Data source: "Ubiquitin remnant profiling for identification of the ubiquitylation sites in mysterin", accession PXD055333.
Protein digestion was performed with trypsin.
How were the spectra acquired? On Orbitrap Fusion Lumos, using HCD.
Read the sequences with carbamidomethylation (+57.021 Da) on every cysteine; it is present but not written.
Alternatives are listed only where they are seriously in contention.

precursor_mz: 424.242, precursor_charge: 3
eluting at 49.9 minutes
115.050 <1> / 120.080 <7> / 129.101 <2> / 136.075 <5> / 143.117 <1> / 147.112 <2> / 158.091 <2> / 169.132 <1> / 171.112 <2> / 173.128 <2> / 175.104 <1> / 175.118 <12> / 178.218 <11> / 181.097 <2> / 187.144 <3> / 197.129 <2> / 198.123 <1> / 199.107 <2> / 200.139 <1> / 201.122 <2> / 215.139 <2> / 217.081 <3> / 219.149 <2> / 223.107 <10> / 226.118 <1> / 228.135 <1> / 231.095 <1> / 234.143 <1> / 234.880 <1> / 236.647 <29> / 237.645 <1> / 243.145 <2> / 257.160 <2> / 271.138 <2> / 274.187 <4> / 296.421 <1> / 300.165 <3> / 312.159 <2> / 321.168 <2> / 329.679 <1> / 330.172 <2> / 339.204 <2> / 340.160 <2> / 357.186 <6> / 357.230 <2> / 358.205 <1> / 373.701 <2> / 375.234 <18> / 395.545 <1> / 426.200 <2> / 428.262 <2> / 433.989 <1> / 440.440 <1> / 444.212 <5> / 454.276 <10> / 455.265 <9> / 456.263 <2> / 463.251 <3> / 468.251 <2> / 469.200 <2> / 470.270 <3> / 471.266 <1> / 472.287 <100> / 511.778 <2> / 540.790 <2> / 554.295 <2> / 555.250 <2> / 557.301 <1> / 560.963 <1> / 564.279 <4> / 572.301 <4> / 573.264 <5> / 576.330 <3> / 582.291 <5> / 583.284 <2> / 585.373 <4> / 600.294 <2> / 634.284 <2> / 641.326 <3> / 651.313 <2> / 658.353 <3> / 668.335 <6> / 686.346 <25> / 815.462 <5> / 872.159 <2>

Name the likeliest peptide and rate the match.
NK[+114.0429]SELLPTVR
How sure: almost certain

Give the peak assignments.
472.287 -> y(4) | 236.647 -> y(4)^2 | 686.346 -> b(5) | 375.234 -> y(3) | 175.118 -> y(1) | 454.276 -> y(4)-H2O | 455.265 -> y(4)-NH3 | 357.186 -> b(2) | 668.335 -> b(5)-H2O | 444.212 -> b(3) | 573.264 -> b(4) | 585.373 -> y(5) | 572.301 -> internal-K[+114.0429]SEL | 274.187 -> y(2) | 217.081 -> internal-SE | 658.353 -> a(5) | 257.160 -> y(2)-NH3 | 171.112 -> internal-PT-CO | 158.091 -> y(1)-NH3 | 199.107 -> internal-PT | 181.097 -> internal-PT-H2O | 173.128 -> internal-TV-CO | 555.250 -> b(4)-H2O | 201.122 -> internal-TV | 340.160 -> b(2)-NH3 | 357.230 -> y(3)-H2O | 358.205 -> y(3)-NH3 | 228.135 -> y(4)-NH3^2